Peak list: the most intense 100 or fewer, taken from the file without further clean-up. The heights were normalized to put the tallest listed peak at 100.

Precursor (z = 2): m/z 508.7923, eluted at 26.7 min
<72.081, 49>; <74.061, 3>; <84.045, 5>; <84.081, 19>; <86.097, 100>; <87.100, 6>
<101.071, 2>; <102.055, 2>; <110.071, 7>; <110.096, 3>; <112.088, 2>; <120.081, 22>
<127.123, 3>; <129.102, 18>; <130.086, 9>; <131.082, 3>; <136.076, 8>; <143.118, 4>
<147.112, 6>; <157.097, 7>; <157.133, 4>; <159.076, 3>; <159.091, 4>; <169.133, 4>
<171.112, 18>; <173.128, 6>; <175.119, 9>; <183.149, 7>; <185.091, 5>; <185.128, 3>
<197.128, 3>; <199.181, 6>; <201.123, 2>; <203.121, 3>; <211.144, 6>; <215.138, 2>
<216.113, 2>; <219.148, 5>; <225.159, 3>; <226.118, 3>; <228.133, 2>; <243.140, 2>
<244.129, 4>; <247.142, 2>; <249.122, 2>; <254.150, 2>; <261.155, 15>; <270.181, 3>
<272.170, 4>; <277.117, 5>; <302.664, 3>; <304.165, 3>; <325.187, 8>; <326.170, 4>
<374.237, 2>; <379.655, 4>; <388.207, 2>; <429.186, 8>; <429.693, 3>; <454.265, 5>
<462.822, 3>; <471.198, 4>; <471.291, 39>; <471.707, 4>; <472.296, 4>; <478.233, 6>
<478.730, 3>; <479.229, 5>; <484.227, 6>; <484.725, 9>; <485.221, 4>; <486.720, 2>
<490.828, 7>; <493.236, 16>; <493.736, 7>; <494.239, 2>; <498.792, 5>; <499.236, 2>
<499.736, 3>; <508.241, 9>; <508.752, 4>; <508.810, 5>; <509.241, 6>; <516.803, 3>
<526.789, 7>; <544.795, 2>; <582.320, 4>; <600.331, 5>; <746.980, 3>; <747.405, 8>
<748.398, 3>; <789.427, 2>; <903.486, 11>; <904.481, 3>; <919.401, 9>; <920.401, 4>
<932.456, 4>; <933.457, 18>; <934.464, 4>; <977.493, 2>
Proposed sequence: IGVFEPLNK 99%
Formula: C48H77N11O13
Theoretical neutral mass: 1015.5702 Da
Matched intensity: 58%
Backbone bonds with an ion: 8 of 8
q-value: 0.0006
Marked peaks:
- imm L/I, 86.097
- imm V, 72.081
- y4, 471.291
- imm F, 120.081
- imm K-17, 84.081
- y1-18, 129.102
- b2, 171.112
- y2, 261.155
- y8, 903.486
- y1-17, 130.086
- y6, 747.405
- internal PLN, 325.187
- internal GV, 157.097
- internal PL-28, 183.149
- y1, 147.112
- internal PL, 211.144
- imm L/I isotope, 87.100
- internal FE, 277.117
- y5, 600.331
- imm E-18, 84.045
- internal VF-28, 219.148
- y4-17, 454.265
- y4 isotope, 472.296
- y5-18, 582.320
- y2-17, 244.129
- a2, 143.118
- y8 isotope, 904.481
- b3, 270.181
- internal GVF, 304.165
- internal FE-28, 249.122
- imm E, 102.055
- y3, 374.237
- internal VF, 247.142
- internal LN, 228.133

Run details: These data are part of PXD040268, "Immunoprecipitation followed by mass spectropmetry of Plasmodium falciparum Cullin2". The sample originates from Plasmodium falciparum 3D7. Experimental condition: material: asexual blood-stage parasites (saponin-isolated); extract: anti-HA immunoprecipitate. The protease used was trypsin. How were the spectra acquired? On Q Exactive HF, using HCD.